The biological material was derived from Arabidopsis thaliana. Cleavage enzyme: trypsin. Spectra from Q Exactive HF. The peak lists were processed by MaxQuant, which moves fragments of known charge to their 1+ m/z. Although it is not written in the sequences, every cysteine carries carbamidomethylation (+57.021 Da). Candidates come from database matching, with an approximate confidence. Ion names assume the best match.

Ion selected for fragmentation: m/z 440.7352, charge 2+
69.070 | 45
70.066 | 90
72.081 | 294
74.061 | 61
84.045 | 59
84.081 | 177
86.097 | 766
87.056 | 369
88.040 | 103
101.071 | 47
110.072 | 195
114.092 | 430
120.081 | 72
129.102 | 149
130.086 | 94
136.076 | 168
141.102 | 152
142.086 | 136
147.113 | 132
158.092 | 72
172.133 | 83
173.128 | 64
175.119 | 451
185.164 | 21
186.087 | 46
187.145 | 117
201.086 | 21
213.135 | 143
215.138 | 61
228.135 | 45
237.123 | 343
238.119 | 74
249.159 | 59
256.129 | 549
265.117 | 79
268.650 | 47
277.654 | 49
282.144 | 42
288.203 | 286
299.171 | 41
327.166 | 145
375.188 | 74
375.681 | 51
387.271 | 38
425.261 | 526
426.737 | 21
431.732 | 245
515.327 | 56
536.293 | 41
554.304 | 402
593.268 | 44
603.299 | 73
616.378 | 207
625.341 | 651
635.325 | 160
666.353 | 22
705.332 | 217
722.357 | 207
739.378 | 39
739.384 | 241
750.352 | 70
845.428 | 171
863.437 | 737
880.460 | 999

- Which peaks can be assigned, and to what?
  y1 (175.119), y2 (288.203), y3 (425.261), y4 (554.304), y4++ (277.654), y5 (625.341), y6 (739.384), b1 (142.086), b2 (256.129), b3 (327.166), b5 (593.268), y1-NH3 (158.092), y4-H2O (536.293), y4-H2O++ (268.650), y6-NH3 (722.357), b2-H2O (238.119), a1 (114.092), a2 (228.135), a3 (299.171), p-H2O++ (431.732), p (880.460), int NA (186.087), int AE (201.086), immonium E-H2O (84.045), immonium L/I (86.097), immonium N (87.056), immonium H (110.072)

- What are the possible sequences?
  (+27.99)-INAEHIR (90%)

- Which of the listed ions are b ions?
  b1, b2, b3 and b5.

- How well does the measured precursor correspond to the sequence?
  Theory gives m/z 440.7354; the error is then -0.5 ppm.

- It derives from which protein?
  Acetyl-CoA carboxylase 1 (ACC1, Q38970), residues 83 to 89; the same sequence is also encoded elsewhere (other genes: 8).